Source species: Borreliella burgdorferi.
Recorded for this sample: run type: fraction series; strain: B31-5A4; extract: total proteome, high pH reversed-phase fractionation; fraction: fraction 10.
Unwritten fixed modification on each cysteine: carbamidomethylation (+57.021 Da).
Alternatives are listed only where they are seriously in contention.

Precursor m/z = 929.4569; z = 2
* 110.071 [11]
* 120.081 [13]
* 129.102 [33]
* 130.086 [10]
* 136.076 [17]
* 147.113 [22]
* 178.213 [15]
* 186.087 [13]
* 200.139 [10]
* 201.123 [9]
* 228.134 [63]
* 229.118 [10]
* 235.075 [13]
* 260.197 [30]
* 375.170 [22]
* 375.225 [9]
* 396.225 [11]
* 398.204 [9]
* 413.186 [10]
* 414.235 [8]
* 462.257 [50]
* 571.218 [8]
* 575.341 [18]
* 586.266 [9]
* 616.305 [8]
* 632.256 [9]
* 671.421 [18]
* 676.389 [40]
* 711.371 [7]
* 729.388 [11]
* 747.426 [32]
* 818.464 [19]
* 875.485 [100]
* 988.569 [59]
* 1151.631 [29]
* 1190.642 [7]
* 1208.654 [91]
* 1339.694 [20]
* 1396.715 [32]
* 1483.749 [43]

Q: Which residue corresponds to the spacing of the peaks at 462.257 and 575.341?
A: A residue mass of 113.084, that of leucine or isoleucine (L/I), matches the observed gap of 113.084.

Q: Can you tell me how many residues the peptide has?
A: Peptide length = 19 residues.

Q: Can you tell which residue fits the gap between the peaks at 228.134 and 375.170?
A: Peak-to-peak difference 147.036; matches methionine (M) with oxidation, residue mass 147.035.

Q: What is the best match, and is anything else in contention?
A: GGLM(+15.99)SGMGYLGAATISDLK (confident)

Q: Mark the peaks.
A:
| m/z | ion |
|---|---|
| 129.102 | y1-H2O |
| 130.086 | y1-NH3 |
| 136.076 | imm. Y |
| 147.113 | y1 |
| 200.139 | a3 |
| 201.123 | int(IS) |
| 228.134 | b3 |
| 229.118 | int(DL) |
| 235.075 | int(M(+15.99)S) |
| 260.197 | y2 |
| 375.170 | b4 |
| 375.225 | y3 |
| 398.204 | b5-CH4SO |
| 462.257 | y4 |
| 575.341 | y5 |
| 586.266 | b7-CH4SO |
| 632.256 | b7-H2O |
| 676.389 | y6 |
| 747.426 | y7 |
| 818.464 | y8 |
| 875.485 | y9 |
| 988.569 | y10 |
| 1151.631 | y11 |
| 1190.642 | y12-H2O |
| 1208.654 | y12 |
| 1339.694 | y13 |

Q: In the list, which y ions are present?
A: y1, y2, y3, y4, y5, y6, y7, y8, y9, y10, y11, y12 and y13.

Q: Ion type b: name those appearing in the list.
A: b3 and b4.

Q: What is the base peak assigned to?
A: Ion y9 is the peak at m/z 875.485: the last 9 residues (GAATISDLK), charge 1+.

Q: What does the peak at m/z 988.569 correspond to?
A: m/z 988.569 corresponds to y10, i.e. the last 10 residues (LGAATISDLK), charge 1+.